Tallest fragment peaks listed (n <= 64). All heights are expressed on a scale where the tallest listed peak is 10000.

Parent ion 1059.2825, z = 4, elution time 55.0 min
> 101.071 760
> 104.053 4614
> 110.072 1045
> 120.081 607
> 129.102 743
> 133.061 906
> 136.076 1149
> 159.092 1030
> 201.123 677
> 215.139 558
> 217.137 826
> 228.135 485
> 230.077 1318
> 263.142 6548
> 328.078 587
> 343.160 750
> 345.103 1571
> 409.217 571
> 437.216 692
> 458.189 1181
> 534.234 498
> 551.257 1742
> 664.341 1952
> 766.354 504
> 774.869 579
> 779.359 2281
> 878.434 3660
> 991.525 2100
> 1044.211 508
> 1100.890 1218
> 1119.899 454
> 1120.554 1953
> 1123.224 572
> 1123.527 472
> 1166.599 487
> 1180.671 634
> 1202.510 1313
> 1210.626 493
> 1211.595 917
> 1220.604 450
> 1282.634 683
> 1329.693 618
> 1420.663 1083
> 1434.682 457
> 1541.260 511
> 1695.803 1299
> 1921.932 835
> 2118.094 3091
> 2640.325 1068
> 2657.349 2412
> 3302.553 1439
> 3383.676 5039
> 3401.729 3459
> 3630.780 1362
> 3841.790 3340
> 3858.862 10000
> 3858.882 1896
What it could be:
1) LGEHNIDVLEGNEQFINAAKIITHPNFNGNTLDNDIML [fairly confident, 90%]
Molecular formula: C185H289N51O61S
Mass error: +4.9 ppm
Share of listed intensity explained: 74%
Bond coverage: 16 of 37
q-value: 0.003
Protein match: Trypsin (P00761)
Location: 58-95
Measured neutral mass: 4233.101 Da
Ion assignments:
> 101.071 760 "imm. Q"
> 104.053 4614 "imm. M"
> 110.072 1045 "imm. H"
> 120.081 607 "imm. F"
> 129.102 743 "?"
> 133.061 906 "?"
> 136.076 1149 "?"
> 159.092 1030 "?"
> 201.123 677 "?"
> 215.139 558 "int. IT"
> 217.137 826 "?"
> 228.135 485 "int. NI"
> 230.077 1318 "int. DN"
> 263.142 6548 "y2"
> 328.078 587 "?"
> 343.160 750 "int. NID"
> 345.103 1571 "int. DND"
> 409.217 571 "a4"
> 437.216 692 "b4"
> 458.189 1181 "int. LDND"
> 534.234 498 "b5-NH3"
> 551.257 1742 "b5"
> 664.341 1952 "b6"
> 766.354 504 "b14-NH3++"
> 774.869 579 "b14++"
> 779.359 2281 "b7"
> 878.434 3660 "b8"
> 991.525 2100 "b9"
> 1044.211 508 "?"
> 1100.890 1218 "b30+++"
> 1119.899 454 "?"
> 1120.554 1953 "b10"
> 1123.224 572 "?"
> 1123.527 472 "?"
> 1166.599 487 "?"
> 1180.671 634 "?"
> 1202.510 1313 "?"
> 1210.626 493 "b33+++"
> 1211.595 917 "?"
> 1220.604 450 "?"
> 1282.634 683 "?"
> 1329.693 618 "?"
> 1420.663 1083 "b13"
> 1434.682 457 "?"
> 1541.260 511 "?"
> 1695.803 1299 "b15"
> 1921.932 835 "?"
> 2118.094 3091 "?"
> 2640.325 1068 "b24-NH3"
> 2657.349 2412 "b24"
> 3302.553 1439 "?"
> 3383.676 5039 "b31-H2O"
> 3401.729 3459 "b31"
> 3630.780 1362 "?"
> 3841.790 3340 "b35-NH3"
> 3858.862 10000 "b35"
> 3858.882 1896 "?"

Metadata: Organism of origin: Medicago x varia. Proteolysis: trypsin.